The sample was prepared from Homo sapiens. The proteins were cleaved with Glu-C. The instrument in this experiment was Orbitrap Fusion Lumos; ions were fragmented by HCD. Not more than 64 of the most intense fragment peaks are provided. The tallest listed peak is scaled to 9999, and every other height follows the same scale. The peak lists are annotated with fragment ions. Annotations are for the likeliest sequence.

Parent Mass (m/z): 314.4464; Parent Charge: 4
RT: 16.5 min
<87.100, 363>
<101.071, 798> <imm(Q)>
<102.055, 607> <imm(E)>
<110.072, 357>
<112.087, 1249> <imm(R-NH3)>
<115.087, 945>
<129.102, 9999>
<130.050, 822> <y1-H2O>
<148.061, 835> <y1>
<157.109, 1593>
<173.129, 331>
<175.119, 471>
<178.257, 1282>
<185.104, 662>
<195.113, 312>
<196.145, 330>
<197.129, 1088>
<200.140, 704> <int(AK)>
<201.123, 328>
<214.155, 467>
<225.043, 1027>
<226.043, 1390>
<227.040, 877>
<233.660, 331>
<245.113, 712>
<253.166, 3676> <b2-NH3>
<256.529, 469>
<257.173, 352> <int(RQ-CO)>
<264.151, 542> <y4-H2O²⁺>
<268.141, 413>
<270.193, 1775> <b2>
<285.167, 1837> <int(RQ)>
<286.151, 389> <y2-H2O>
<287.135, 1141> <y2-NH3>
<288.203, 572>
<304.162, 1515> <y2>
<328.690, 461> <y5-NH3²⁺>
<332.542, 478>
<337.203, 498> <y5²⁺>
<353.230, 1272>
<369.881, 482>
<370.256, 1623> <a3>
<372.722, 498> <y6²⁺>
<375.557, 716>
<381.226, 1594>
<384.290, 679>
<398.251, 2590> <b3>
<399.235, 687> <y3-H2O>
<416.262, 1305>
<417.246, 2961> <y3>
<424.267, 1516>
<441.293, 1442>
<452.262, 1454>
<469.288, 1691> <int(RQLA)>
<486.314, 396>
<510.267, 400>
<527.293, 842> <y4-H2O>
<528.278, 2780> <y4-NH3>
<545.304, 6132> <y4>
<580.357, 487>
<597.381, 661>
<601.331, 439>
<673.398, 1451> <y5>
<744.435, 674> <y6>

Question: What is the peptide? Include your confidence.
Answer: IRQLAKQIRE, probability 99%

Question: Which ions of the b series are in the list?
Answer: b2 and b3.

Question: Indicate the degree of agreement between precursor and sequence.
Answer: Theoretical m/z = 314.4465, thus error = -0.2 ppm.

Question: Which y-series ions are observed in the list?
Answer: y1, y2, y3, y4, y5 and y6.